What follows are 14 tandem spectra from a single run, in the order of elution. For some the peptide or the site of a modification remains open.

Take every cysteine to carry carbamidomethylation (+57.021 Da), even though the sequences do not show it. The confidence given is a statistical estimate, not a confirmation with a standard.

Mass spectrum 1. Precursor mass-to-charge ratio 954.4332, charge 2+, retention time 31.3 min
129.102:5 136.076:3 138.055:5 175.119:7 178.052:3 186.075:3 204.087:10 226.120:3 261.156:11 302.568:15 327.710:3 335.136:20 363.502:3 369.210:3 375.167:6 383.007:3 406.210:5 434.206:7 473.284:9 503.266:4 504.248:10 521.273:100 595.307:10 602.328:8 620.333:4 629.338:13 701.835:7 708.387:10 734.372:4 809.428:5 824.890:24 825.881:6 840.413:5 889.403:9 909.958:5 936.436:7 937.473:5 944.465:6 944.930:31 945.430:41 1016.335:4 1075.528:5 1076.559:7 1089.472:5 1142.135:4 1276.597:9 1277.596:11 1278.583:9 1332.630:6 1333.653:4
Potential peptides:
- EECRQETGVSEEAINR selected as M+1 | 0.99
Molecular formula: C74H123N25O32S; Backbone bonds with an ion: 8 of 15
Matched peaks:
- y1+ +R, 175.12
- y4+ +AIN, 473.28
- y5+ +E, 602.33
- y10+, 1075.53
- y12+ +QE, 1332.63
- y14++ +CR, 824.89
- y15++ +E, 889.40
- b9+, 1089.47
- prec-H2O++, 944.93
- prec-NH3++, 945.43

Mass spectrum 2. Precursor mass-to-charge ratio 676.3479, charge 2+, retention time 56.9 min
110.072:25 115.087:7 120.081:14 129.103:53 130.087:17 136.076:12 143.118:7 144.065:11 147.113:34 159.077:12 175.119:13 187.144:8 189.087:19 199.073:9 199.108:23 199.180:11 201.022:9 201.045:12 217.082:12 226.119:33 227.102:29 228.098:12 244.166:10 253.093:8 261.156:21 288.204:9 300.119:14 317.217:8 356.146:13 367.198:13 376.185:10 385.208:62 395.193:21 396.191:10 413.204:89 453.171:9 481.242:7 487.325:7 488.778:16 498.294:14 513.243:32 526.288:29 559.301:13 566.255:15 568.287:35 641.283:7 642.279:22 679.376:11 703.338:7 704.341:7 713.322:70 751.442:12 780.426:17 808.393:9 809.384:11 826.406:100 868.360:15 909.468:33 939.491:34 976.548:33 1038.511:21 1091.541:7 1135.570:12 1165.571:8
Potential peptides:
- ASSEPQTYGIGLK selected as M+1 | 0.80
Matched peaks:
- y1+ +K, 147.11
- y3+ +GL, 317.22
- y5+ +GI, 487.33
- y7+ +TY, 751.44
- y9+ +PQ, 976.55
- y9++, 488.78
- b2+ +AS, 159.08
- y1-H2O+, 129.10
- y1-NH3+, 130.09
- b3-H2O+, 228.10
- immonium Y, 136.08

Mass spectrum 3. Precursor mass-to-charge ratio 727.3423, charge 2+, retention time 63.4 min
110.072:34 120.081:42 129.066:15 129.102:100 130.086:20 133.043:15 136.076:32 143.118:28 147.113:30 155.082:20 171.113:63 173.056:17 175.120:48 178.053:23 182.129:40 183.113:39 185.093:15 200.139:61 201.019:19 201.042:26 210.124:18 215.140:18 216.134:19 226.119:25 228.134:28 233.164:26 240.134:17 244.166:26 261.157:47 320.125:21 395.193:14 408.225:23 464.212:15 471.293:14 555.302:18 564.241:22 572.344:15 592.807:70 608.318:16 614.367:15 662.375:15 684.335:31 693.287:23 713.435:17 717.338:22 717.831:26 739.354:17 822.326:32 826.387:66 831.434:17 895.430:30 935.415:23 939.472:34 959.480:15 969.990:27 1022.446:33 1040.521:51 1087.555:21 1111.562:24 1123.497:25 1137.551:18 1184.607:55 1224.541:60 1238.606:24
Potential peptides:
- QVTTSLEEEMER selected as M+2 | 0.99
Molecular formula: C58H98N16O25S; Backbone bonds with an ion: 8 of 11
Matched peaks:
- y1+ +R, 175.12
- y4+ +EME, 564.24
- y5+ +E, 693.29
- y6+ +E, 822.33
- y7+ +L, 935.42
- y8+ +S, 1022.45
- y9+ +T, 1123.50
- y10+ +T, 1224.54
- b2+ +QV, 228.13
- b2-H2O+, 210.12
- a2+, 200.14
- prec-H2O++, 717.34
- prec-NH3++, 717.83

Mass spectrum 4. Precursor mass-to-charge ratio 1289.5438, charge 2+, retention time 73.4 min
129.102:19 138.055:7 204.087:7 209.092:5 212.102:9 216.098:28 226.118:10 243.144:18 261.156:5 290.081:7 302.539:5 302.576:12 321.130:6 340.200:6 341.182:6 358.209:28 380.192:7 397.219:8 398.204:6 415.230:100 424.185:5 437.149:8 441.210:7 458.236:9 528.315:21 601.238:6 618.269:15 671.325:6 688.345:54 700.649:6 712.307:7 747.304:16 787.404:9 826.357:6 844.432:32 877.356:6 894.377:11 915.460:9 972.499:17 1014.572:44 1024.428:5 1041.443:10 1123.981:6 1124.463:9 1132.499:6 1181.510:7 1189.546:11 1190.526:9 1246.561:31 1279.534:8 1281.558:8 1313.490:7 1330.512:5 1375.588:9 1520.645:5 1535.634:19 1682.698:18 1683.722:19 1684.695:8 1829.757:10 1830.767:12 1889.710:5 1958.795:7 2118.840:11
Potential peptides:
- NTNKCEFFCEGGCGAGVCIGPNK selected as M+2 | 0.99
Molecular formula: C105H162N32O36S4; Backbone bonds with an ion: 19 of 22
Matched peaks:
- y2+ +NK, 261.16
- y3+ +P, 358.21
- y4+ +G, 415.23
- y5+ +I, 528.32
- y6+ +C, 688.35
- y7+ +V, 787.40
- y8+ +G, 844.43
- y9+ +A, 915.46
- y10+ +G, 972.50
- y12+ +GC, 1189.55
- y13+ +G, 1246.56
- y14+ +E, 1375.59
- y15+ +C, 1535.63
- y16+ +F, 1682.70
- y17+ +F, 1829.76
- y18+ +E, 1958.80
- y19+ +C, 2118.84
- y20++ +K, 1123.98
- b2+ +NT, 216.10
- b4+ +NK, 458.24
- b5+ +C, 618.27
- b6+ +E, 747.30
- b7+ +F, 894.38
- b8+ +F, 1041.44
- b10+ +CE, 1330.51
- y1-H2O+, 129.10
- y2-H2O+, 243.14
- y3-H2O+, 340.20
- y3-NH3+, 341.18
- y4-H2O+, 397.22
- y4-NH3+, 398.20
- y6-NH3+, 671.33
- b4-NH3+, 441.21
- b5-NH3+, 601.24
- b7-NH3+, 877.36
- b8-NH3+, 1024.43
- b10-NH3+, 1313.49
- prec-H2O++, 1279.53
- internal PN, 212.10
- internal CE, 290.08
- internal EFF, 424.19
- internal CEF, 437.15
- y17+ isotope, 1830.77

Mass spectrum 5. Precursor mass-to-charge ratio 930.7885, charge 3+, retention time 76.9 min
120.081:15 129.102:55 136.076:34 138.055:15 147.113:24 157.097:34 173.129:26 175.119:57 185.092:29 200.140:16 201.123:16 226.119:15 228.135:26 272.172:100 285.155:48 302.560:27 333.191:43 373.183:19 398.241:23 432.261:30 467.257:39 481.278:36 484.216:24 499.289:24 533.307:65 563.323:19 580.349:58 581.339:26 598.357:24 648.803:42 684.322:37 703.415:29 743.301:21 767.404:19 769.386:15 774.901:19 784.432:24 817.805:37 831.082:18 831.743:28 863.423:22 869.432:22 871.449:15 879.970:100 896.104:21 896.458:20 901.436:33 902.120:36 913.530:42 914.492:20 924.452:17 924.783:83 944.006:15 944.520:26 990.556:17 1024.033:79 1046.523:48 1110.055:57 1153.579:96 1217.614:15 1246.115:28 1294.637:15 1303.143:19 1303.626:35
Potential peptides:
- SPNGQSGDCKPINQCRPLYSLLER selected as M+1 | 0.90
Molecular formula: C116H189N37O39S2; Backbone bonds with an ion: 11 of 23
Matched peaks:
- y1+ +R, 175.12
- y8+, 990.56
- y12++, 774.90
- y14++ +PI, 879.97
- y15++ +K, 944.01
- y16++ +C, 1024.03
- y18++ +GD, 1110.06
- y19++ +S, 1153.58
- y20++ +Q, 1217.61
- y21++ +G, 1246.12
- y21+++, 831.08
- y22++ +N, 1303.14
- b2+ +SP, 185.09
- b5+ +NGQ, 484.22
- b8+ +SGD, 743.30
- y14-NH3++, 871.45
- y22-NH3++, 1294.64
- a2+, 157.10
- prec-H2O+++, 924.45
- prec-NH3+++, 924.78
- immonium Y, 136.08

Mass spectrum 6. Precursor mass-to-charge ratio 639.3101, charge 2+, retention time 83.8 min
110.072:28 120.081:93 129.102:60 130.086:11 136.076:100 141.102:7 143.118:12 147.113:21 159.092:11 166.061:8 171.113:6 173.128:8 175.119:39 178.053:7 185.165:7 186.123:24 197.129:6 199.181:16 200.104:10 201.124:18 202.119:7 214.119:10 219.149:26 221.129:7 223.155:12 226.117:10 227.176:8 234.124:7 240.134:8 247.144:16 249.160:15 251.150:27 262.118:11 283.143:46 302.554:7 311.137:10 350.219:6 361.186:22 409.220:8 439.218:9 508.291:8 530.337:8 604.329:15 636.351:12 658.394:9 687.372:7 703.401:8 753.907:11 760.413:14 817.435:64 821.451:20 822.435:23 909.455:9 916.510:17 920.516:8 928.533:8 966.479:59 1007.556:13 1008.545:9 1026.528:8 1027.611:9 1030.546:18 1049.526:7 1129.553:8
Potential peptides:
- FYGSWQVYAR selected as M+1 | 0.99
Molecular formula: C62H81N15O15; Backbone bonds with an ion: 8 of 9
Matched peaks:
- y1+ +R, 175.12
- y3+ +YA, 409.22
- y4+ +V, 508.29
- y5+ +Q, 636.35
- y6+ +W, 822.44
- y7+ +S, 909.46
- y8+ +G, 966.48
- y9+ +Y, 1129.55
- b2+ +FY, 311.14
- a2+, 283.14
- immonium F, 120.08
- immonium Y, 136.08
- immonium W, 159.09

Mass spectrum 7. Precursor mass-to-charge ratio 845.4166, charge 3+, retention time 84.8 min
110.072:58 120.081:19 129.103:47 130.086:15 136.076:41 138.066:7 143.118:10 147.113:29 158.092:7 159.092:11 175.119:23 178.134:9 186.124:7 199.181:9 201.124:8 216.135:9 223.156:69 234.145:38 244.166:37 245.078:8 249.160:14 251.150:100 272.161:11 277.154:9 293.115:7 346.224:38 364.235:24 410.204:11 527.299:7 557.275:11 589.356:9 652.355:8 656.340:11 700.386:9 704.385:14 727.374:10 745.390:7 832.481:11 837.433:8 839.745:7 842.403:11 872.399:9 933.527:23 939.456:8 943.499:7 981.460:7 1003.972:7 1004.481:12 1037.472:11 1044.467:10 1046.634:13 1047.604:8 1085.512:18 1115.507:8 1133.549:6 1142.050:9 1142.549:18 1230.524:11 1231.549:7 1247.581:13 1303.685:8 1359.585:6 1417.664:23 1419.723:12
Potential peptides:
- HLIYEADSDADEQLTKDEILSK selected as M+1 | 0.99
Molecular formula: C109H173N27O42; Backbone bonds with an ion: 17 of 21
Matched peaks:
- y1+ +K, 147.11
- y2+ +S, 234.15
- y5+ +EIL, 589.36
- y6+ +D, 704.39
- y7+ +K, 832.48
- y8+ +T, 933.53
- y11++ +EQL, 652.36
- y13++ +AD, 745.39
- y17++, 939.46
- y18++ +E, 1003.97
- y19++ +Y, 1085.51
- y20++ +I, 1142.05
- b2+ +HL, 251.15
- b3+ +I, 364.24
- b4+ +Y, 527.30
- b5+ +E, 656.34
- b6+ +A, 727.37
- b7+ +D, 842.40
- b9+ +SD, 1044.47
- b10+ +A, 1115.51
- b11+ +D, 1230.52
- b12+ +E, 1359.59
- b18++, 1037.47
- y1-H2O+, 129.10
- y1-NH3+, 130.09
- y2-H2O+, 216.14
- y20-NH3++, 1133.55
- b3-H2O+, 346.22
- a2+, 223.16
- internal LS, 201.12
- internal DE, 245.08
- internal IY-CO, 249.16
- internal IY, 277.15
- internal YE, 293.12
- immonium H, 110.07
- immonium Y, 136.08
- y18++ isotope, 1004.48
- y20++ isotope, 1142.55

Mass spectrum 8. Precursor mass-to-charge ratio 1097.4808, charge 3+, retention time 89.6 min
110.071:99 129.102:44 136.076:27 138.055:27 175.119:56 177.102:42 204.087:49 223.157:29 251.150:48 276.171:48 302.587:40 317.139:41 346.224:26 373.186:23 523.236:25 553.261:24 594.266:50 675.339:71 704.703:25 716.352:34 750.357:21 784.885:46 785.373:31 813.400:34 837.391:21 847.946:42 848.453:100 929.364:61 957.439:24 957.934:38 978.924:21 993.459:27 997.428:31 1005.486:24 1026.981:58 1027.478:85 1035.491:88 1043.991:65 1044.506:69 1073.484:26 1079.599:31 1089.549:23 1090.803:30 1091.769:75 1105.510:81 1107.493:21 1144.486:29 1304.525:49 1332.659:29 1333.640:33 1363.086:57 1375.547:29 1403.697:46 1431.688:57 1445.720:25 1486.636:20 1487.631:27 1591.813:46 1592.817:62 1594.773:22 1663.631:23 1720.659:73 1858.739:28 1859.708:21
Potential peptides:
- CRPGTFGLTDINVHGCQACFCSGVATSCR selected as M+2 | 0.99
Molecular formula: C133H210N44O44S5; Backbone bonds with an ion: 15 of 28
Matched peaks:
- y1+ +R, 175.12
- y4+ +TSC, 523.24
- y5+ +A, 594.27
- y7+ +GV, 750.36
- y8+ +S, 837.39
- y9+ +C, 997.43
- y10+ +F, 1144.49
- y11+ +C, 1304.53
- y12+ +A, 1375.55
- y14+ +CQ, 1663.63
- y15+ +G, 1720.66
- y16++ +H, 929.36
- y27++, 1486.64
- b2+ +CR, 317.14
- b10+, 1105.51
- b10++, 553.26
- b12+ +IN, 1332.66
- b13+ +V, 1431.69
- b13++, 716.35
- b14++ +H, 784.89
- b15++ +G, 813.40
- b17++ +CQ, 957.44
- prec-H2O+++, 1090.80
- immonium H, 110.07
- b17++ isotope, 957.93

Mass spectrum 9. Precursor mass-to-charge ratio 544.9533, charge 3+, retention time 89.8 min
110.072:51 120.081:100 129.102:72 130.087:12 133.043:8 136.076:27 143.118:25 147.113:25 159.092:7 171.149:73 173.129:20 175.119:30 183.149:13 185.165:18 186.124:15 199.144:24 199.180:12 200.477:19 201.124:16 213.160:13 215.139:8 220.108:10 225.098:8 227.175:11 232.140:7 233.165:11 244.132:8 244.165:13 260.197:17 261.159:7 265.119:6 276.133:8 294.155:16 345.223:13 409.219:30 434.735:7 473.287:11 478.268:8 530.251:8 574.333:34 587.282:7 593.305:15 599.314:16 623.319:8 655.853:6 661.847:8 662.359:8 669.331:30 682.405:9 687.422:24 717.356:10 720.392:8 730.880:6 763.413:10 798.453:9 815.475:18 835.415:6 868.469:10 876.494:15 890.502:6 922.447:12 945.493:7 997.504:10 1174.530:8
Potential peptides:
- VVLFNHSDSPFEIK selected as M+1 | 0.98
Molecular formula: C76H114N18O22; Backbone bonds with an ion: 7 of 13
Matched peaks:
- y1+ +K, 147.11
- y2+ +I, 260.20
- y6+, 720.39
- y7+ +D, 835.42
- y8+ +S, 922.45
- y10++ +NH, 587.28
- y12++ +LF, 717.36
- b2+ +VV, 199.14
- y1-H2O+, 129.10
- y1-NH3+, 130.09
- a2+, 171.15
- immonium H, 110.07
- immonium F, 120.08

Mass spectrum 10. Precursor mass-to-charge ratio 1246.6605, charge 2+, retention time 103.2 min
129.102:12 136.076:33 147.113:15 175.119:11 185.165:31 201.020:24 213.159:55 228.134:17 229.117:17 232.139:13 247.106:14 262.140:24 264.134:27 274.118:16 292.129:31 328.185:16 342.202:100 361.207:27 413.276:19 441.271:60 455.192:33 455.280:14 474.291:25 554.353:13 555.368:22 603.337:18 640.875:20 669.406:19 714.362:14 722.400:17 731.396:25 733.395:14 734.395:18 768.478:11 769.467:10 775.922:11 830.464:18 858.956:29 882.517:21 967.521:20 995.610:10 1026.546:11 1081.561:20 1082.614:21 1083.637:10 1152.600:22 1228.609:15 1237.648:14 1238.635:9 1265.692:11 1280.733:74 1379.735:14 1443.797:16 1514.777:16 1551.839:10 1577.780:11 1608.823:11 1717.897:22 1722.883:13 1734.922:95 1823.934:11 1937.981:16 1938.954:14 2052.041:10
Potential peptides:
- IVEVLNTNTQNLANHVQEIVDK selected as M+1 | 0.75
- IVEVLN(deam)TNTQNLANHVQEIVDK | 0.25
A deamidated peptide is hard to tell from a heavier isotope of the unmodified one.
Matched peaks (first sequence):
- y1+ +K, 147.11
- y2+ +D, 262.14
- y3+ +V, 361.21
- y4+ +I, 474.29
- y5+ +E, 603.34
- y6+ +Q, 731.40
- y7+ +V, 830.46
- y8+ +H, 967.52
- y9+ +N, 1081.56
- y10+ +A, 1152.60
- y11+ +L, 1265.69
- y12+ +N, 1379.74
- y14+ +TQ, 1608.82
- y15+ +N, 1722.88
- y16+ +T, 1823.93
- y17+ +N, 1937.98
- b2+ +IV, 213.16
- b3+ +E, 342.20
- b4+ +V, 441.27
- b5+ +L, 554.35
- y1-H2O+, 129.10
- y6-NH3+, 714.36
- a2+, 185.17
- a4+, 413.28
- prec-NH3++, 1237.65
- internal LN, 228.13
- internal VE, 229.12
- internal VEV, 328.19

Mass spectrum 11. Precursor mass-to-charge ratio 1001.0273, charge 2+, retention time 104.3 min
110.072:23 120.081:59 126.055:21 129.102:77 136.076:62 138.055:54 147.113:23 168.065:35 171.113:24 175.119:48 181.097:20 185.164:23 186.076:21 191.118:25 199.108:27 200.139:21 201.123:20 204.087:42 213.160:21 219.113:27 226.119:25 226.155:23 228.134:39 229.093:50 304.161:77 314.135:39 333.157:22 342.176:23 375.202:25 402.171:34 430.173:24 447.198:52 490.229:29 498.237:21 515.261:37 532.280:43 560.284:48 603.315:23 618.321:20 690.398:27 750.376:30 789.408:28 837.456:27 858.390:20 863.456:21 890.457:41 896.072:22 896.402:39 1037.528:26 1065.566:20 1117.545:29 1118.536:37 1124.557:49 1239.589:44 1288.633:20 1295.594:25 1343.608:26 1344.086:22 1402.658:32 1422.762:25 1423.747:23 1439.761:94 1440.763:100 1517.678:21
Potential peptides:
- AFNNLPTLQHLFIDNNK selected as M+2 | 0.99
Molecular formula: C91H139N25O26; Backbone bonds with an ion: 10 of 16
Matched peaks:
- y1+ +K, 147.11
- y3+ +NN, 375.20
- y4+ +D, 490.23
- y5+ +I, 603.32
- y6+ +F, 750.38
- y7+ +L, 863.46
- y12+, 1439.76
- b2+ +AF, 219.11
- b3+ +N, 333.16
- b4+ +N, 447.20
- b5+ +L, 560.28
- y1-H2O+, 129.10
- y12-NH3+, 1422.76
- b4-NH3+, 430.17
- a2+, 191.12
- internal NNL, 342.18
- internal PTLQHL, 690.40
- immonium H, 110.07
- immonium F, 120.08
- y12+ isotope, 1440.76

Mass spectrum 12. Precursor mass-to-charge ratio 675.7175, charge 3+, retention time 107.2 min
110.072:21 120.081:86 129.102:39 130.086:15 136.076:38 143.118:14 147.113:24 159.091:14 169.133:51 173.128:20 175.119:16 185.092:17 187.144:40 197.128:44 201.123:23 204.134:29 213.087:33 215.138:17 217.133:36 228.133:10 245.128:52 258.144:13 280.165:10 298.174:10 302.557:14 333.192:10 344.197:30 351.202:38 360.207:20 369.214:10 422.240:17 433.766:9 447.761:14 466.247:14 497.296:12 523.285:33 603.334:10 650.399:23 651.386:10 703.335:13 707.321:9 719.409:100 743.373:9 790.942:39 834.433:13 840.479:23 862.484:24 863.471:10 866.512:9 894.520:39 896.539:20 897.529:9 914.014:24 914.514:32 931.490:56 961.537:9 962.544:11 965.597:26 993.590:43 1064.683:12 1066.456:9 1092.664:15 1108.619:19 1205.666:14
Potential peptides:
- VPFVPRPSLVPDPVTAFGK selected as M+2 | 0.99
Molecular formula: C97H151N23O24; Backbone bonds with an ion: 13 of 18
Matched peaks:
- y1+ +K, 147.11
- y2+ +G, 204.13
- y3+ +F, 351.20
- y4+ +A, 422.24
- y5+ +T, 523.29
- y7+ +PV, 719.41
- y7++, 360.21
- y8+ +D, 834.43
- y9+ +P, 931.49
- y9++, 466.25
- y15++, 790.94
- y16++ +V, 840.48
- y17++ +F, 914.01
- y18++ +P, 962.54
- b2+ +VP, 197.13
- b3+ +F, 344.20
- b9+, 993.59
- b9++, 497.30
- b10+ +V, 1092.66
- y1-H2O+, 129.10
- y1-NH3+, 130.09
- y3-H2O+, 333.19
- b8-H2O+, 862.48
- b8-NH3+, 863.47
- a2+, 169.13
- a9+, 965.60
- internal SL-CO, 173.13
- internal PS, 185.09
- internal SL, 201.12
- internal PD, 213.09
- internal PF-CO, 217.13
- internal PF, 245.13
- internal PSL-H2O, 280.17
- internal PSL, 298.17
- internal PVTA, 369.21
- internal PRPSLV, 650.40
- immonium F, 120.08
- y17++ isotope, 914.51

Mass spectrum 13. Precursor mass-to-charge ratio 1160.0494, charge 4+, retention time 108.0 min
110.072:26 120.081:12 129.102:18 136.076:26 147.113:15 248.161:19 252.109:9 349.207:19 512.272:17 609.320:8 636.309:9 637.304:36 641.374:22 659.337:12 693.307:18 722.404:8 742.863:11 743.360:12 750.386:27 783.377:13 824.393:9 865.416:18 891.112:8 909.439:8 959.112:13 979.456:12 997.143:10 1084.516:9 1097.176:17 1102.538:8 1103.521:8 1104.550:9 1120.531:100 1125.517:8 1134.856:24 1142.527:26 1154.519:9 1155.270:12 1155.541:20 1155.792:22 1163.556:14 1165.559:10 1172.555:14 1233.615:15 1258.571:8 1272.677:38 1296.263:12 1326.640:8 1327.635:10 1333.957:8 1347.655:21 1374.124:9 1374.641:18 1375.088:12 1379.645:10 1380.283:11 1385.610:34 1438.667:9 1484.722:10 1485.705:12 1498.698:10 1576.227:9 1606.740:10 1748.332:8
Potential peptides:
- VGSGAQHIDNYPFGYPFDRPIHYDQIYHNIPNSYFYTTK selected as M+2 | 0.65
- VGSGAQHIDNYPFGYPFDRPIHYDQ(deam)IYHNIPNSYFYTTK selected as M+1 | 0.35
A deamidated peptide is hard to tell from a heavier isotope of the unmodified one.
Matched peaks (first sequence):
- y1+ +K, 147.11
- y2+ +T, 248.16
- y3+ +T, 349.21
- y4+ +Y, 512.27
- y5+ +F, 659.34
- y7+ +SY, 909.44
- y9+ +PN, 1120.53
- y10+ +I, 1233.62
- y11+ +N, 1347.66
- y12+ +H, 1484.72
- y12++, 742.86
- y13++ +Y, 824.39
- b7+, 637.30
- b8+ +I, 750.39
- b9+ +D, 865.42
- b10+ +N, 979.46
- b11+ +Y, 1142.53
- b15+, 1606.74
- b24++, 1374.12
- b25+++ +Q, 959.11
- b27++ +IY, 1576.23
- b29+++ +HN, 1134.86
- b30+++ +I, 1172.56
- y21-H2O++, 1326.64
- b26-H2O++, 1485.71
- a2+, 129.10
- internal HN, 252.11
- immonium H, 110.07
- immonium F, 120.08
- immonium Y, 136.08
- y12++ isotope, 743.36

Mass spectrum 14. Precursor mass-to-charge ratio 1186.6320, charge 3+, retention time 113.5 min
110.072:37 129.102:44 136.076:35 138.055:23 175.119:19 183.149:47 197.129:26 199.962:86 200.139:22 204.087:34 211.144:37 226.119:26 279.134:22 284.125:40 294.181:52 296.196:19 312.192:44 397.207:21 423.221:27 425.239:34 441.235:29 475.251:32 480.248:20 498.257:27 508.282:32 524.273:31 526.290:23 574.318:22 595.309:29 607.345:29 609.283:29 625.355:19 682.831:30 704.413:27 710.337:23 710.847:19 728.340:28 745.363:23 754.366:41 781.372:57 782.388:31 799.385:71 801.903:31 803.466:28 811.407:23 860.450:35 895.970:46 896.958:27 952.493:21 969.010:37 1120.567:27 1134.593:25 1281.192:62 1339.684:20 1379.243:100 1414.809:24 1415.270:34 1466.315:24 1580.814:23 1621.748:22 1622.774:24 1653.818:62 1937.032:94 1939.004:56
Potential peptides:
- ADPLTETAPVPVVETVPEPEPAKLVESSVVAQEK selected as M+2 | 0.90
Molecular formula: C158H259N37O55; Backbone bonds with an ion: 9 of 33
Matched peaks:
- y4+, 475.25
- y5+ +V, 574.32
- y18+, 1937.03
- y18++, 969.01
- y24++, 1281.19
- y26++ +PV, 1379.24
- b3+ +ADP, 284.13
- b4+ +L, 397.21
- b5+ +T, 498.26
- b7+ +ET, 728.34
- b8+ +A, 799.39
- y1-H2O+, 129.10
- b5-H2O+, 480.25
- b6-H2O+, 609.28
- b7-H2O+, 710.34
- b8-H2O+, 781.37
- internal PVP, 294.18
- internal VPV, 296.20
- internal PLT, 312.19
- internal VPEP, 423.22
- internal PVVE, 425.24
- internal PLTE, 441.24
- internal PVVET, 526.29
- internal PVVETV, 625.36

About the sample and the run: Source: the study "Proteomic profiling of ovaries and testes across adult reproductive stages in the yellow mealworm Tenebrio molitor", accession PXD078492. Species sampled: Tenebrio molitor. Conditions of this sample: material: ovary; time: 1 days post-eclosion. Digestion enzyme: trypsin. Which instrument and fragmentation? Q Exactive HF and HCD.